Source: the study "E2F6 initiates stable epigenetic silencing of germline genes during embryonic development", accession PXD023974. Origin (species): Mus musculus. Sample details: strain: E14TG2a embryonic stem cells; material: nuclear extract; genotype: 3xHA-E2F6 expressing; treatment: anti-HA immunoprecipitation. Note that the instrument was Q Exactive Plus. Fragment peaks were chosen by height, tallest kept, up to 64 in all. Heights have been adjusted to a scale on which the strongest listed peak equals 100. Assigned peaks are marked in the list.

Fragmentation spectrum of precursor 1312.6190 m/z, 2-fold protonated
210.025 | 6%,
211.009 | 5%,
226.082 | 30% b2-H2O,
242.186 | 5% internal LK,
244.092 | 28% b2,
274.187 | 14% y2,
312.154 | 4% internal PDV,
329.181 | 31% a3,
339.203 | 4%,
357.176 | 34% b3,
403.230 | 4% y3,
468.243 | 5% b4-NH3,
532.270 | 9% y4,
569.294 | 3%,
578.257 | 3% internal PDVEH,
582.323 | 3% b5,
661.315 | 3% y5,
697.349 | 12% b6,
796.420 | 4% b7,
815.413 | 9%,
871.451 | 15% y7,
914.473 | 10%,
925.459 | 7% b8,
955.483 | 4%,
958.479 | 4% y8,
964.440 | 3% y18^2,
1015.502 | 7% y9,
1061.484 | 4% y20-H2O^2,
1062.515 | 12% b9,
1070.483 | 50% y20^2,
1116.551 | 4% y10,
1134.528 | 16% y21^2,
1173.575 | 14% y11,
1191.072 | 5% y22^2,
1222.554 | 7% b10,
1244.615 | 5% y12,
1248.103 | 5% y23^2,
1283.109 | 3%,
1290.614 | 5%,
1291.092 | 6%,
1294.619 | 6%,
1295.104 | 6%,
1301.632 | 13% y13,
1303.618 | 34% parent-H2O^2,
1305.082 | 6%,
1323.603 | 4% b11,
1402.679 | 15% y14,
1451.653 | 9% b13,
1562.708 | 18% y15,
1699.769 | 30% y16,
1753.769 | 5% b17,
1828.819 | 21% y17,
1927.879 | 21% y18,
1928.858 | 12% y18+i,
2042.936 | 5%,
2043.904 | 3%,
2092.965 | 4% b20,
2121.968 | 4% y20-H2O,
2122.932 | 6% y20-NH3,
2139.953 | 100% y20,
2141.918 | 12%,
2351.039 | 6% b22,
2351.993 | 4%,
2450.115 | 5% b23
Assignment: (+42.01)-SNLKPDVEHC(+57.02)TGAGTGSPLEEEVR [0.99]
Modified residues: acetylation on the N-terminus and carbamidomethylation on C10
Monoisotopic mass: 2623.2184 Da
Mass error: +1.9 ppm
From protein: RNA-binding protein with multiple splicing 2 (Rbpms2, Q8VC52)